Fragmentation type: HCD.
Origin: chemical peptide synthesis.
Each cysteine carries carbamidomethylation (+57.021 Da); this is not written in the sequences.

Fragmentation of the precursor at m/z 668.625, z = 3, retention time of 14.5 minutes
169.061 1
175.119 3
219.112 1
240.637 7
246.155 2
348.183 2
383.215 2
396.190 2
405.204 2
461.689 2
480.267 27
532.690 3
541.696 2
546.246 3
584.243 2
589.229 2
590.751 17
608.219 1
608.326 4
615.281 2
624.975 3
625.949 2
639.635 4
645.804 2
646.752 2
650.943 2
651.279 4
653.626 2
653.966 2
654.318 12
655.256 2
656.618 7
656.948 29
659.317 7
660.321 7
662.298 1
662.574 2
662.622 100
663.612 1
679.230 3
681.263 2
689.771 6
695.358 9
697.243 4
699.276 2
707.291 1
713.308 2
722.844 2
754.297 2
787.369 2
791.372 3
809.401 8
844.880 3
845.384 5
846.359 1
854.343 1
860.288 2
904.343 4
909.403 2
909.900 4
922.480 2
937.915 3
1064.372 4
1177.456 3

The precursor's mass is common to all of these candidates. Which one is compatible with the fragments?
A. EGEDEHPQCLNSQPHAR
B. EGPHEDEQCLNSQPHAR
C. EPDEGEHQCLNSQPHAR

A, sequence EGEDEHPQCLNSQPHAR. For the b and y ions, the match counts are 20 for A, 16 for B and 15 for C.

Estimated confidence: confident
Fragment ions: 175.119 is y1 | 246.155 is y2 | 383.215 is y3 | 480.267 is y4 | 240.637 is y4++ | 608.326 is y5 | 695.358 is y6 | 348.183 is y6++ | 809.401 is y7 | 405.204 is y7++ | 922.480 is y8 | 654.318 is y11++ | 722.844 is y12++ | 787.369 is y13++ | 844.880 is y14++ | 909.403 is y15++ | 937.915 is y16++ | 697.243 is b6 | 541.696 is b9++ | 655.256 is b11++ | 645.804 is y11-NH3++ | 169.061 is b2-H2O | 679.230 is b6-H2O | 904.343 is b8-H2O | 1064.372 is b9-H2O | 532.690 is b9-H2O++ | 1177.456 is b10-H2O | 589.229 is b10-H2O++ | 646.752 is b11-NH3++ | 689.771 is b12-H2O++ | 754.297 is b13-NH3++ | 662.622 is precursor-H2O+++ | 845.384 is y14++ isotope | 909.900 is y15++ isotope